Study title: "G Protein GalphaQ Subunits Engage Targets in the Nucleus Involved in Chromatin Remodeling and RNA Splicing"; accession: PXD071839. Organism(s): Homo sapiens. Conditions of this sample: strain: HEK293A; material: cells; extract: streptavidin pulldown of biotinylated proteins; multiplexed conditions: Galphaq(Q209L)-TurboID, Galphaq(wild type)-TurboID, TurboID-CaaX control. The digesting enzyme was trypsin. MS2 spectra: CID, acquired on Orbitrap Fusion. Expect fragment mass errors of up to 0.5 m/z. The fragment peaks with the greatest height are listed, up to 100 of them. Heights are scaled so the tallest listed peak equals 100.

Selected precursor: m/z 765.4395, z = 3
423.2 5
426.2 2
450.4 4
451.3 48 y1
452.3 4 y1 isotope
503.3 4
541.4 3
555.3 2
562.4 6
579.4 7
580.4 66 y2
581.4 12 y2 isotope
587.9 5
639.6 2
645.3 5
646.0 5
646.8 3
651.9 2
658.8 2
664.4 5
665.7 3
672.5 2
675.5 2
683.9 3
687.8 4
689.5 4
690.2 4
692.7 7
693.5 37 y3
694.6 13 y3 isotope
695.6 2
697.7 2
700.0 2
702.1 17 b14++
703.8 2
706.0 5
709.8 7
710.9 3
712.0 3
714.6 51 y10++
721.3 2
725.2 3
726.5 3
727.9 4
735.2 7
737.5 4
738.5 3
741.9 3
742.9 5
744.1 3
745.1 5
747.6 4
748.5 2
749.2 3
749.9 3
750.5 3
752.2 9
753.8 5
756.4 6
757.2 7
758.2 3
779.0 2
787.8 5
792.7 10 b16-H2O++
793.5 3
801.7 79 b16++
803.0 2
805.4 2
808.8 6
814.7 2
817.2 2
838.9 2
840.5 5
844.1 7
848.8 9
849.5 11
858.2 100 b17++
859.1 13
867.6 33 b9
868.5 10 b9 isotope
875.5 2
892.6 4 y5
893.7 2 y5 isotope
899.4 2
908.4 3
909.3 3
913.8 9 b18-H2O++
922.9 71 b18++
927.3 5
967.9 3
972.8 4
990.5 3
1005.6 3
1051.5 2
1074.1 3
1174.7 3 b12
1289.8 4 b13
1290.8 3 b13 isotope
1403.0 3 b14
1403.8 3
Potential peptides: {"VEGRPGASLPPLDLQALEK[TMTpro]": "99%"}
Chemical formula: C96[13C]7H173N25[15N]2O31; Calculated monoisotopic mass: 2293.2966 Da; Error: +0.0 ppm; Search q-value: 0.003; Observed mass: 2293.297 Da